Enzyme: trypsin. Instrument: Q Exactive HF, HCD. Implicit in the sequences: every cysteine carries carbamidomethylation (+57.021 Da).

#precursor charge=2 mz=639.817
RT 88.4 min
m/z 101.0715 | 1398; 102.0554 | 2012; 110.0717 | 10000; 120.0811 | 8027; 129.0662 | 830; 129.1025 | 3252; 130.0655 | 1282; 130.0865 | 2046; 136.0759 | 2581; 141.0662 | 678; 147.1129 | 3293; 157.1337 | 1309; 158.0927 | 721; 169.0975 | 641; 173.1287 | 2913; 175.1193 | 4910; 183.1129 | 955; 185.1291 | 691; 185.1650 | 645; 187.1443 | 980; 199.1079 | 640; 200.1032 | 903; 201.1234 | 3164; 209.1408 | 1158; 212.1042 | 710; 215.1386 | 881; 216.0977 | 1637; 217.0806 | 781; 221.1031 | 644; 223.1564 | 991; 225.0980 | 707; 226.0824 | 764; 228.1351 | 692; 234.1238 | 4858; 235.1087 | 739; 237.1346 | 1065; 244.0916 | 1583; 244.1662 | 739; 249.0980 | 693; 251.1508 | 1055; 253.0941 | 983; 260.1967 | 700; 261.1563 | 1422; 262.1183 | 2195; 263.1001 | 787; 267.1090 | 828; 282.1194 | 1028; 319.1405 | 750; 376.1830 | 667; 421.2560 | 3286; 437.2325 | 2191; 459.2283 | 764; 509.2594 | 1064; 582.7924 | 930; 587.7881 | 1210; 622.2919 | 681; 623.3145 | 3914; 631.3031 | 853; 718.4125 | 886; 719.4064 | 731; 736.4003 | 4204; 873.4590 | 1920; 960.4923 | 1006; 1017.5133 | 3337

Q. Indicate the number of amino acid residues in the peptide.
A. Residue count: 11.

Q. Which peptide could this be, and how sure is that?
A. NFGSHLSDFVR, 99%

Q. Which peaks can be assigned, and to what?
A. 110.0717: imm H, 120.0811: imm F, 158.0927: y(1)-NH3, 173.1287: int(LS-CO), 175.1193: y(1), 183.1129: int(LS-H2O), 201.1234: int(LS), 223.1564: int(HL-CO), 225.0980: int(SH), 234.1238: a(2), 251.1508: int(HL), 262.1183: b(2), 282.1194: int(GSH), 319.1405: b(3), 421.2560: y(3), 437.2325: y(7)++, 509.2594: y(9)++, 582.7924: y(10)++, 623.3145: y(5), 631.3031: precursor-NH3++, 736.4003: y(6), 873.4590: y(7), 960.4923: y(8), 1017.5133: y(9)

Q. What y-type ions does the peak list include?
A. y1, y3, y5, y6, y7, y8, y9 and y10.

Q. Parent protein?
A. Tetraspanin (tsp-9, Q18177, Caenorhabditis elegans), residues 38 to 48.

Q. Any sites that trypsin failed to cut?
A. No.

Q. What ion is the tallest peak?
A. The peak at m/z 110.0717 belongs to imm H, i.e. the immonium ion of histidine.